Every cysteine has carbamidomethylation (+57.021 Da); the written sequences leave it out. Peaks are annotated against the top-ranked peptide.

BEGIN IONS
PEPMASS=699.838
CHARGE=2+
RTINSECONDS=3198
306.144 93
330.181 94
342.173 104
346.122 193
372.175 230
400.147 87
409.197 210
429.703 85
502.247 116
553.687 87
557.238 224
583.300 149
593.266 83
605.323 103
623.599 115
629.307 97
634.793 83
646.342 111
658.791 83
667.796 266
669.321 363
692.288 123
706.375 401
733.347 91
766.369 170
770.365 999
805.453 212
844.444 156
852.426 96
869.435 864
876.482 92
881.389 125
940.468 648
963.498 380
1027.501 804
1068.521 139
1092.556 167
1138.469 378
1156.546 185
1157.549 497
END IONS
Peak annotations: 669.321 y5, 770.365 y6 +T, 869.435 y7 +V, 940.468 y8 +A, 1027.501 y9 +S, 1156.546 y10 +E, 372.175 b3 +LEE, 629.307 b6 +SAV, 605.323 y5-CH4SO, 963.498 y9-CH4SO, 346.122 EES internal
Interpretation: LEESAVTIM(ox)FDK, 99%
Molecular formula: C61H99N13O22S; Calculated mass: 1397.6748 Da; Share of listed intensity explained: 51%; Measured neutral mass: 1397.661 Da

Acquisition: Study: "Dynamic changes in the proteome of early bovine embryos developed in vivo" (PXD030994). Material from Bos taurus was analysed. Embryo pools lysed, reduced, alkylated and Trypsin/LysC digested with PreOmics iST kit; one embryo-equivalent (~300 ng) on Aurora C18 nanoLC column, 120 min gradient, timsTOF Pro DDA-PASEF; spectral counting quantification. Recorded for this sample: strain: Holstein (donor dams); material: pooled embryos; setting: developed in vivo; time: blastocyst. The digestion used trypsin. Mass spectrometer: timsTOF Pro.